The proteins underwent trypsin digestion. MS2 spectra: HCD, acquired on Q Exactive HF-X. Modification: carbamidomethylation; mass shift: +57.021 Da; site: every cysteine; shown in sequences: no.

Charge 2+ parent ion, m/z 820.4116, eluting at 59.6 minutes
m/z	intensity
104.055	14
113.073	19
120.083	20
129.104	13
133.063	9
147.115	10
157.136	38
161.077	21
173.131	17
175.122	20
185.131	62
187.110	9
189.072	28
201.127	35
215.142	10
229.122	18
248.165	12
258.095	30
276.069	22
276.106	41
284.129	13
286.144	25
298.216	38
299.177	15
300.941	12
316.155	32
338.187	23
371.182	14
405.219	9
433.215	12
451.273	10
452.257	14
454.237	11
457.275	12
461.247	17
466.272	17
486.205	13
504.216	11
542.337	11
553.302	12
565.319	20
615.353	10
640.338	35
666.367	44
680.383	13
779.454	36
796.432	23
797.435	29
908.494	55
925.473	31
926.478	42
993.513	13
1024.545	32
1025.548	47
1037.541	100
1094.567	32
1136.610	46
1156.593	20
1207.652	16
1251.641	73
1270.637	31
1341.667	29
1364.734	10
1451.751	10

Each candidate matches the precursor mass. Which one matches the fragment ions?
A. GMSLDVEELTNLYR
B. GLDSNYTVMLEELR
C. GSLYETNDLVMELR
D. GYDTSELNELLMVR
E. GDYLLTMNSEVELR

A fits best. Counting the matched b and y ions gives 14 for A, 2 for B, 1 for C, 1 for D and 1 for E.

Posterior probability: 0.90
Annotation: 175.122: y1, 338.187: y2, 451.273: y3, 565.319: y4, 666.367: y5, 779.454: y6, 908.494: y7, 1037.541: y8, 1136.610: y9, 1251.641: y10, 1364.734: y11, 1451.751: y12, 189.072: b2, 276.106: b3, 504.216: b5, 258.095: b3-H2O, 371.182: b4-H2O, 486.205: b5-H2O, 161.077: a2, 316.155: internal SLD, 104.055: Imm-M
Likely interfering peptide: ALIANMVEGVSTGFTK (2+, m/z 819.45): 147.115: y1, 185.131: b2, 248.165: y2, 298.216: b3, 452.257: y4, 553.302: y5, 640.338: y6, 796.432: y8, 925.473: y9, 1024.545: y10